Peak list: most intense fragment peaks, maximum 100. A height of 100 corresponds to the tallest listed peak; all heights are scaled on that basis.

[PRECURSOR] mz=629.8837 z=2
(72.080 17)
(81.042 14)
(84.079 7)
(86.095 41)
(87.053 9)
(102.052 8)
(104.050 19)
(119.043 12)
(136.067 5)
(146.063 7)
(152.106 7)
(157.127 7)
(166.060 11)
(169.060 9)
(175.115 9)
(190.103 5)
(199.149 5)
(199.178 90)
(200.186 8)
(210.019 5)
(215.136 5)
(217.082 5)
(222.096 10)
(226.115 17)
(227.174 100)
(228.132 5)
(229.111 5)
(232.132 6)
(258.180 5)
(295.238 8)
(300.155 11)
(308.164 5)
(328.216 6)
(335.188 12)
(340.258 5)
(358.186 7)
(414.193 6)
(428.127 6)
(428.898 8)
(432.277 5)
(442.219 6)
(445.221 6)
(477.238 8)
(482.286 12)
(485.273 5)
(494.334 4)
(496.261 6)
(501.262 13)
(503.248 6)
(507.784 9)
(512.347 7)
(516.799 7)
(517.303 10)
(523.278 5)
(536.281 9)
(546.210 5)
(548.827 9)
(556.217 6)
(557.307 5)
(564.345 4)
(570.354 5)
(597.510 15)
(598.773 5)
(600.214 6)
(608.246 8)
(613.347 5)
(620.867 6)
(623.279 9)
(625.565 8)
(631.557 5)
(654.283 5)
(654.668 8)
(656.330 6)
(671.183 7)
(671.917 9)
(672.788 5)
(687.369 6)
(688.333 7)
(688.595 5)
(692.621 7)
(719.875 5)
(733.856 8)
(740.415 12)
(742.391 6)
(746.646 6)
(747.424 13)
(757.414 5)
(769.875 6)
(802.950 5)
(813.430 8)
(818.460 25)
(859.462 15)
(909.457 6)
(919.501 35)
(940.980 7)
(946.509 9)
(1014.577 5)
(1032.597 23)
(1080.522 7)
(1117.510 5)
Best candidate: LLITADTVVVSK
Probability: 90%
Calculated mass: 1257.7544 Da
Mass error: -1.2 ppm
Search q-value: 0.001
Source protein: Maf-like protein (L484_020315, W9QH80)
Residues: 75-86
Assignments: 72.080 (immonium V) | 86.095 (immonium L/I) | 199.178 (a(2)) | 227.174 (b(2)) | 340.258 (b(3)) | 432.277 (y(4)) | 494.334 (b(5)-H2O) | 512.347 (b(5)) | 516.799 (y(10) 2+) | 747.424 (y(7)) | 818.460 (y(8)) | 919.501 (y(9)) | 1014.577 (y(10)-H2O) | 1032.597 (y(10))

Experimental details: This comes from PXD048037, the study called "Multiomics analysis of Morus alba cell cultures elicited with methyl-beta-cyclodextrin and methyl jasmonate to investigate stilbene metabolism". The analysed material came from Morus alba. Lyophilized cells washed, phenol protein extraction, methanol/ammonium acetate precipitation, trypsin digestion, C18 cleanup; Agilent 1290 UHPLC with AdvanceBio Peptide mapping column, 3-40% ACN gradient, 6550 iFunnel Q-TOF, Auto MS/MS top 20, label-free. Recorded for this sample: material: suspension culture cells; extract: total protein, phenol extraction, tryptic digest. Cleavage enzyme: trypsin. Fragmentation: CID; instrument: 6550 iFunnel Q-TOF LC/MS.